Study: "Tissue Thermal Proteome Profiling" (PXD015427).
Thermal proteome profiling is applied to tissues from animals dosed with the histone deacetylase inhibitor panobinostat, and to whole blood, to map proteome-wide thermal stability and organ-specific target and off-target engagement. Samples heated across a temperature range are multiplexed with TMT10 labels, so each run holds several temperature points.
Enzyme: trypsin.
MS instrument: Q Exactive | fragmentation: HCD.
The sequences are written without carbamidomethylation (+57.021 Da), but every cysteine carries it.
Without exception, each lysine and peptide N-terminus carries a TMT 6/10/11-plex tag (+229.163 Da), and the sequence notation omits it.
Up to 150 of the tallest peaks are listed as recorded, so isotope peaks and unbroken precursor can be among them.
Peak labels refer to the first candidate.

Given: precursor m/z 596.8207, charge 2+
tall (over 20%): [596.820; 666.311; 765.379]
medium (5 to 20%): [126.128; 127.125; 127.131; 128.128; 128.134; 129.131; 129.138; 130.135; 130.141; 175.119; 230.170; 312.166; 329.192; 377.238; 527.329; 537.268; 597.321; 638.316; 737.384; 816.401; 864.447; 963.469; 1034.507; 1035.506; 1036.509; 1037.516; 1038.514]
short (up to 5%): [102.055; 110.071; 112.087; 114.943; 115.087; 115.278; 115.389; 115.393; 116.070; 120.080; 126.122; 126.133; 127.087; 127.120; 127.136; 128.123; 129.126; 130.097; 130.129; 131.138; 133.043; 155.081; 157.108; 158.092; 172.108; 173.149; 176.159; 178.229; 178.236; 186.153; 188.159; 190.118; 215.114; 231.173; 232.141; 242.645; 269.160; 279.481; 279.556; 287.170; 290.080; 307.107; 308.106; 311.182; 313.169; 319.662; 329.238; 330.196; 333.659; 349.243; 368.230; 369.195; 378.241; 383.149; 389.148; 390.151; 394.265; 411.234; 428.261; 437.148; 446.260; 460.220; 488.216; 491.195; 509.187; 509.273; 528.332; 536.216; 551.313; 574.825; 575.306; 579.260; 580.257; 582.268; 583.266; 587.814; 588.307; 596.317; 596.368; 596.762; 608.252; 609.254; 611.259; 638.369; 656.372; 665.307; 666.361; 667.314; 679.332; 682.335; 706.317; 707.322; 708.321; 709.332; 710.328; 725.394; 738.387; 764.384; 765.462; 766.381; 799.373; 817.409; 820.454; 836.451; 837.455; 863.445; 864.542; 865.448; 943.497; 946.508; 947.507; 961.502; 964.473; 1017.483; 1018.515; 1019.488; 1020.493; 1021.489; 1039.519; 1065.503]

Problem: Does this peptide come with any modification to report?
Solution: Nope.

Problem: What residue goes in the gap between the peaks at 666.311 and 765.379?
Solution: Gap: 99.068 | Match: valine (V) | Residue mass: 99.068

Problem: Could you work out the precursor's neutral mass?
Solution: First m/z − 1.00728, then × 2: 1191.627 Da.

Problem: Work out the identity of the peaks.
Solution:
- y1+ +R, 175.119
- y2+ +G, 232.141
- y3+ +P, 329.192
- y4+ +V, 428.261
- y5+ +V, 527.329
- y6+ +E, 656.372
- y7+ +C, 816.401
- b1+ +F, 377.238
- b2+ +C, 537.268
- b3+ +E, 666.311
- b4+ +V, 765.379
- b5+ +V, 864.447
- b6+ +P, 961.502
- b7+ +G, 1018.515
- y1-H2O+, 157.108
- y1-NH3+, 158.092
- y2-NH3+, 215.114
- y3-H2O+, 311.182
- y3-NH3+, 312.166
- y4-NH3+, 411.234
- y7-NH3+, 799.373
- b6-H2O+, 943.497
- a1+, 349.243
- a2+, 509.273
- a3+, 638.316
- a4+, 737.384
- a5+, 836.451
- parent-H2O++, 587.814
- parent-NH3++, 588.307
- parent++, 596.820
- internal PG-CO, 127.087
- internal PG, 155.081
- internal CE, 290.080
- internal CEV, 389.148
- internal CEVV, 488.216
- E immonium, 102.055
- R-NH3 immonium, 112.087
- F immonium, 120.080
- C(cam) immonium, 133.043
- intact tag, 230.170
- reporter, 126.122
- reporter, 126.128
- reporter, 126.133
- reporter, 127.120
- reporter, 127.125
- reporter, 127.131
- reporter, 127.136
- reporter, 128.123
- reporter, 128.128
- reporter, 128.134
- reporter, 129.126
- reporter, 129.131
- reporter, 129.138
- reporter, 130.129
- reporter, 130.135
- reporter, 130.141
- reporter, 131.138
- intact tag M+1, 231.173
- y3-NH3+ M+1, 313.169
- y3+ M+1, 330.196
- b1+ M+1, 378.241
- internal CEV M+1, 390.151
- y5+ M+1, 528.332
- parent++ M+1, 597.321
- b3+ M+1, 667.314
- a4+ M+1, 738.387
- b4+ M+1, 766.381
- y7+ M+1, 817.409
- a5+ M+1, 837.455
- b5+ M+1, 865.448

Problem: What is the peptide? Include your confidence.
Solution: FCEVVPGR 99%

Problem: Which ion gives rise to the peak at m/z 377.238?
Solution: You are looking at b1+ at m/z 377.238, which corresponds to the first residue (F), charge 1+.

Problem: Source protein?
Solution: Inositol-3-phosphate synthase 1 (Isyna1, Q6AYK3), residues 234 to 241.